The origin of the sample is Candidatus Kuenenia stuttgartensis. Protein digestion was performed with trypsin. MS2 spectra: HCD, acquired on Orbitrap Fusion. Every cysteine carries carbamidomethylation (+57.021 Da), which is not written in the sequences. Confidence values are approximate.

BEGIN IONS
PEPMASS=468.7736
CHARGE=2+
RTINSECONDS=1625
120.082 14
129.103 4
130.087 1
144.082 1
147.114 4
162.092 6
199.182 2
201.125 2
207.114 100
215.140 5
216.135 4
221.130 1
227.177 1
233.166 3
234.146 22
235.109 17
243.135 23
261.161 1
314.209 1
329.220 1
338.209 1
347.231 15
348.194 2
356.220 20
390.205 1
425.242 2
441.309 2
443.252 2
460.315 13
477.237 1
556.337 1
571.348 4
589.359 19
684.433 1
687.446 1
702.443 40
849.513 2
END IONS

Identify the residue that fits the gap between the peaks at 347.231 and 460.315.
Observed 113.084, residue mass 113.084, matched to leucine or isoleucine (L/I).

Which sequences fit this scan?
SFLEIISK
Conf.: 99%

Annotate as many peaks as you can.
| m/z | ion |
|---|---|
| 207.114 | a2 |
| 702.443 | y6 |
| 243.135 | int(LE) |
| 234.146 | y2 |
| 356.220 | int(LEI) |
| 589.359 | y5 |
| 235.109 | b2 |
| 347.231 | y3 |
| 120.082 | immonium F |
| 460.315 | y4 |
| 215.140 | int(LE-CO) |
| 147.114 | y1 |
| 571.348 | y5-H2O |
| 129.103 | y1-H2O |
| 216.135 | y2-H2O |
| 233.166 | int(FL-CO) |
| 443.252 | int(EIIS) |
| 199.182 | int(II-CO) |
| 348.194 | b3 |
| 201.125 | int(IS) |
| 849.513 | y7 |
| 261.161 | int(FL) |
| 314.209 | int(IIS) |
| 390.205 | int(FLE) |
| 684.433 | y6-H2O |
| 477.237 | b4 |
| 130.087 | y1-NH3 |
| 227.177 | int(II) |
| 338.209 | int(LEI-H2O) |
| 329.220 | y3-H2O |

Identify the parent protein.
RNA-free ribonuclease P (KSMBR1_0658, A0A2C9CBU3, Kuenenia stuttgartiensis), residues 41 to 48; number of other genes with the same peptide: 2.

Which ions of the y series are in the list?
y1, y2, y3, y4, y5, y6 and y7.

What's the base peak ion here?
The ion at m/z 207.114 is a2, corresponding to the first 2 residues (SF), charge 1+, minus CO.